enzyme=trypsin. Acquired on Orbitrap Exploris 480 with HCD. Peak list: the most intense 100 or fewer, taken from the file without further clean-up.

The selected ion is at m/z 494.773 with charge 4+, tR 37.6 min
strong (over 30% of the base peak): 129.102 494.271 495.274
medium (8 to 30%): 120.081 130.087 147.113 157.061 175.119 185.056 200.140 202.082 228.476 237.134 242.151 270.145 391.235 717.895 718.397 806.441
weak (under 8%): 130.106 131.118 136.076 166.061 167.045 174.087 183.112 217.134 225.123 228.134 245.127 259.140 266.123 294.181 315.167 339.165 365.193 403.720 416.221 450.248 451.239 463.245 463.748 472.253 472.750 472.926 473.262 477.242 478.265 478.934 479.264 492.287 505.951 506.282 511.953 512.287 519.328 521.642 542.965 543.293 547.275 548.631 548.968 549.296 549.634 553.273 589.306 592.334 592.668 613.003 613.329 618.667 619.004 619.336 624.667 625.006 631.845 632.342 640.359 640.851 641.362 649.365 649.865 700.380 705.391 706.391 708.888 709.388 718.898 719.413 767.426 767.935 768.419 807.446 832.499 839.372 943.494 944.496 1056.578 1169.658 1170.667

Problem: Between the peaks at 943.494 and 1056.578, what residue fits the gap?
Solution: Observed difference: 113.084. Matching residue: leucine or isoleucine (L/I). Residue mass: 113.084.

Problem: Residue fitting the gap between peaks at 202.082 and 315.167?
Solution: A gap of 113.085 fits leucine or isoleucine (L/I), residue mass 113.084.

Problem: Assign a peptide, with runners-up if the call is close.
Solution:
#1 SNLQVHQIIHTGEKPFK	near certain, 99%

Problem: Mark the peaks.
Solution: y1-H2O at 129.102, b2 at 202.082, imm(F) at 120.081, y3 at 391.235, y7 at 806.441, y1 at 147.113, y12++ 13C at 718.397, y1-NH3 at 130.087, y12++ at 717.895, b2-NH3 at 185.056, y6 at 705.391, y15+++ at 592.334, y8 at 943.494, y8++ at 472.253, internal QVH at 365.193, y13+++ at 511.953, y7 13C at 807.446, y12+++ at 478.934, y4 at 519.328, b3 at 315.167, y11-NH3++ at 640.851, y12-H2O++ at 708.888, y8-H2O++ at 463.245, y12++ 13C2 at 718.898, y13++ at 767.426, a2 at 174.087, y11-H2O++ at 640.359, y11++ at 649.365, y12+++ 13C at 479.264, y8 13C at 944.496, y9 at 1056.578, y2 at 294.181, y6 13C at 706.391, y11++ 13C at 649.865, y13+++ 13C at 512.287, y15+++ 13C at 592.668, y7++ at 403.720, y12-H2O++ 13C at 709.388, y10 at 1169.658, y8++ 13C at 472.750, y10 13C at 1170.667, y1-H2O 13C at 130.106, y13++ 13C at 767.935, y8-H2O++ 13C at 463.748

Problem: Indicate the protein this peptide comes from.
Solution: Zinc finger protein 235 (ZNF235, Q14590), residues 640 to 656.

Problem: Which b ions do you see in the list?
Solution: b2 and b3.

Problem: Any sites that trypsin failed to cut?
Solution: Zero missed sites.

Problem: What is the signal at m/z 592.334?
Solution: The annotation at m/z 592.334 is y15+++, which stands for the last 15 residues (LQVHQIIHTGEKPFK), charge 3+.